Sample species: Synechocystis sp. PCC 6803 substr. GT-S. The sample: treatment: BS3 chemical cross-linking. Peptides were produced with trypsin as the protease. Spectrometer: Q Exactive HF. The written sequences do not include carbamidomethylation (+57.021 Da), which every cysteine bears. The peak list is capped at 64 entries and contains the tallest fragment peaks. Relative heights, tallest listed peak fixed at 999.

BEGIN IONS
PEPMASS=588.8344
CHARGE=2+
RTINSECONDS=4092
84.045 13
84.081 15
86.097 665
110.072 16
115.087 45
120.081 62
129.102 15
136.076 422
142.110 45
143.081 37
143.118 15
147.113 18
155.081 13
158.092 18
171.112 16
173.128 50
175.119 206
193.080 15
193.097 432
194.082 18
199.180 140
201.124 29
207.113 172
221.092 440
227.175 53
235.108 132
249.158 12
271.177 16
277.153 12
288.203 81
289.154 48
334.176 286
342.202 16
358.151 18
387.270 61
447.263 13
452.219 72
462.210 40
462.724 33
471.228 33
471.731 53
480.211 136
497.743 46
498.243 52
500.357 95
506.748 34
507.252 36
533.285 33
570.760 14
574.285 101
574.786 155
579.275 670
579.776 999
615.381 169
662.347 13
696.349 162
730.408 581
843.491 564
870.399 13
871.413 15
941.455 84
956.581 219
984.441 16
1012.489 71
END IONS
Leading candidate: GYLLDDIVLR (0.99)
Calculated mass: 1175.6550 Da; Precursor error: -0.7 ppm; Explained intensity: 55%; Bond coverage: 8 of 9; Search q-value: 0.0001; Neutral mass: 1175.654 Da; Order taken from the database: G1-Y2
Fragment ions: L/I immonium 86.10, Y immonium 136.08, y1-NH3 158.09, y1 175.12, a2 193.10, LL-CO internal 199.18, b2 221.09, LL internal 227.18, YL-CO internal 249.16, y2-NH3 271.18, YL internal 277.15, y2 288.20, b3 334.18, LLD internal 342.20, y3 387.27, b4 447.26, y4 500.36, y5 615.38, y6 730.41, y7 843.49, y8 956.58